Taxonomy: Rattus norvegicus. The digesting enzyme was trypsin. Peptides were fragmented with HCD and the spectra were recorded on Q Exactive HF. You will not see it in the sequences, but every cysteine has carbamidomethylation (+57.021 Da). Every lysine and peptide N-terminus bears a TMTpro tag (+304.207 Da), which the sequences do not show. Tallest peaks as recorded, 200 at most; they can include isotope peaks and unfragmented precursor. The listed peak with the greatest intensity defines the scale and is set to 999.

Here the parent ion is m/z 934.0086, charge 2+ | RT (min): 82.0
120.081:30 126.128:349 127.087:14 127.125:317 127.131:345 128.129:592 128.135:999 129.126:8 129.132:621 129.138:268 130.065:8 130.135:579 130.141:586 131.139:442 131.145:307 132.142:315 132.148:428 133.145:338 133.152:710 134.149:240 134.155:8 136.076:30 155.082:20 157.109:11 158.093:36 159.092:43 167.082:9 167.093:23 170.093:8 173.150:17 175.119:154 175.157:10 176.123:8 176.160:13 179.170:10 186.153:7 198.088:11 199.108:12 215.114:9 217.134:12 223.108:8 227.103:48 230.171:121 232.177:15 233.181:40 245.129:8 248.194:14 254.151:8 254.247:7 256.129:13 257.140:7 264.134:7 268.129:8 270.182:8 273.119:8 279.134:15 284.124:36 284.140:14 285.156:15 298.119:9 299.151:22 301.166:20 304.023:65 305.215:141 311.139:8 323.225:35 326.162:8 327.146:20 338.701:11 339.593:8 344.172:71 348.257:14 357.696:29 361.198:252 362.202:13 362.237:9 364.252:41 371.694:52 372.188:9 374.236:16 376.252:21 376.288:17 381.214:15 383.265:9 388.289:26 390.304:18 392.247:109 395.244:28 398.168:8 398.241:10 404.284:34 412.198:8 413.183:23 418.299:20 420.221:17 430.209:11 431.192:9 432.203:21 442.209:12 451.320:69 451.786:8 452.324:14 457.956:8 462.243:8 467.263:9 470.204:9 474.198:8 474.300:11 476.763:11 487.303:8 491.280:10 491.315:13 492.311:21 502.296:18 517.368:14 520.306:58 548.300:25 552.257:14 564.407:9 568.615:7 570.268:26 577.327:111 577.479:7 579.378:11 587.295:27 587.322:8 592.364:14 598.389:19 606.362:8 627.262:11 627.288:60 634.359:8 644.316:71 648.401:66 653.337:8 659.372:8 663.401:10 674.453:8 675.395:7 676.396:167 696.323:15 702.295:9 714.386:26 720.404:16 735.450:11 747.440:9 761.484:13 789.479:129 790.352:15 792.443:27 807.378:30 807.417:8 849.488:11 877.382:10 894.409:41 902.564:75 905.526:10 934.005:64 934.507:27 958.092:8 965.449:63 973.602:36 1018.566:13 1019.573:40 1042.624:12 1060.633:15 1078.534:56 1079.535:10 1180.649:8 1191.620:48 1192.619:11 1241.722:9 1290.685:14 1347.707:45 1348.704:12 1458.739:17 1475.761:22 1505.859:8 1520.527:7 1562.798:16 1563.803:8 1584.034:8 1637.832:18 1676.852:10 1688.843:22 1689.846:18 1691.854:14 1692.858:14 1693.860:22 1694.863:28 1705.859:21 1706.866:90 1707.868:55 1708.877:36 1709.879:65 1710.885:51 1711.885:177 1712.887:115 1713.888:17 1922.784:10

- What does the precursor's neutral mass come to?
  Neutral mass = 2 × (m/z − 1.00728) = 1866.003 Da.

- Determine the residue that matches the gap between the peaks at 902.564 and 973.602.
  Here the gap is 71.038, a match for alanine (A) with its residue mass of 71.037.

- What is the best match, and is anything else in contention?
  * SQGVILASYGPEWR | 99%

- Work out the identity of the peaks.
  y1 +R 175.12 | y2 +W 361.20 | y4 +PE 587.30 | y5 +G 644.32 | y6 +Y 807.38 | y7 +S 894.41 | y8 +A 965.45 | y9 +L 1078.53 | y10 +I 1191.62 | y11 +V 1290.69 | y12 +G 1347.71 | y13 +Q 1475.76 | b1 +S 392.25 | b2 +Q 520.31 | b3 +G 577.33 | b4 +V 676.40 | b5 +I 789.48 | b6 +L 902.56 | b7 +A 973.60 | b8 +S 1060.63 | y1-H2O 157.11 | y1-NH3 158.09 | y2-NH3 344.17 | y4-NH3 570.27 | y5-NH3 627.29 | y6-NH3 790.35 | y7-NH3 877.38 | y13-NH3 1458.74 | b2-H2O 502.30 | b4-NH3 659.37 | b8-H2O 1042.62 | a1 364.25 | a2 492.31 | a4 648.40 | a5 761.48 | parent 2+ 934.01 | int GP-CO 127.09 | int GP 155.08 | int PE-CO 199.11 | int PE 227.10 | int GVI 270.18 | int GPE 284.12 | int QGV 285.16 | int GVIL 383.27 | int QGVI 398.24 | int PEW 413.18 | int GPEW 470.20 | Y immonium 136.08 | W immonium 159.09 | cleaved tag 305.22 | reporter 126.13 | reporter 127.13 | reporter 127.13 | reporter 128.13 | reporter 128.14 | reporter 129.13 | reporter 129.13 | reporter 129.14 | reporter 130.14 | reporter 130.14 | reporter 131.14 | reporter 131.15 | reporter 132.14 | reporter 132.15 | reporter 133.15 | reporter 133.15 | reporter 134.15 | reporter 134.16 | y1 13C 176.12 | y2 13C 362.20 | parent 2+ 13C 934.51 | y9 13C 1079.54 | y10 13C 1192.62 | y12 13C 1348.70

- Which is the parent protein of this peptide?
  Cytochrome P450 2D1 (Cyp2d1, P10633), residues 119 to 132 (other genes whose proteins hold it: 1).

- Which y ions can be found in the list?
  y1, y2, y4, y5, y6, y7, y8, y9, y10, y11, y12 and y13.

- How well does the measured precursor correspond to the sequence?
  +3.5 ppm, based on a calculated m/z of 934.0053.

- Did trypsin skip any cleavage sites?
  The peptide contains none.